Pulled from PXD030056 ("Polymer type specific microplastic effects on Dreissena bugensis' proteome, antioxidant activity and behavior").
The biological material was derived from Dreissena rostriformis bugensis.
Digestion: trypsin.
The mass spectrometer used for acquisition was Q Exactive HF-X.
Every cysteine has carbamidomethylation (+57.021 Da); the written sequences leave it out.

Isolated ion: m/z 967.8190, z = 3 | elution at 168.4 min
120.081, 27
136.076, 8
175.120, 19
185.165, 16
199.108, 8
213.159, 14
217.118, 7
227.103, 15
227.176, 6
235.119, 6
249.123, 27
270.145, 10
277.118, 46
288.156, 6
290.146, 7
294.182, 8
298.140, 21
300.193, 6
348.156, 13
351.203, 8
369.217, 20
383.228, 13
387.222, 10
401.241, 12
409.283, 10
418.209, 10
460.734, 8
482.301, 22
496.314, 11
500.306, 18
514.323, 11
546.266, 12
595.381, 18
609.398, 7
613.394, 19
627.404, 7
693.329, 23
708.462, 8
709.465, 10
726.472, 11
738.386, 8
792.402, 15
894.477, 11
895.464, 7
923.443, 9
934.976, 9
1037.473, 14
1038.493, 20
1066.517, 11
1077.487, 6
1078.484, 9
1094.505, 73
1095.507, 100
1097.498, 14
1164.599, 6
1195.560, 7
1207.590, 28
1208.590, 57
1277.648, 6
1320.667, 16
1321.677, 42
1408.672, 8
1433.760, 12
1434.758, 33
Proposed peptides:
1) FEAPEALFQPHLINVEGDGVAEMLFK, highly likely
Mods: none | Elemental formula: C134H201N31O39S | Monoisotopic mass: 2900.4419 Da | Share of listed intensity explained: 18% | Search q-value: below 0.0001 | Protein: Actin-related protein 2 (DPMN_071390, A0A9D3Z2V3) | Location: 259-284 | Order not shown by the fragments: F1-E2, P4-E5, A6-Q9, P10-I13, N14-V15, G17-D18, G19-V20, A21-L24, F25-K26
Ions assigned:
| m/z | ion |
|---|---|
| 120.081 | F immonium |
| 249.123 | a2 |
| 277.118 | b2 |
| 294.182 | y2 |
| 348.156 | b3 |
| 738.386 | y6 |
| 894.477 | y8 |
| 934.976 | y17++ |
| 1066.517 | y10 |
| 1164.599 | y21++ |
| 1195.560 | y11 |
| 1277.648 | y23++ |
| 1408.672 | y13 |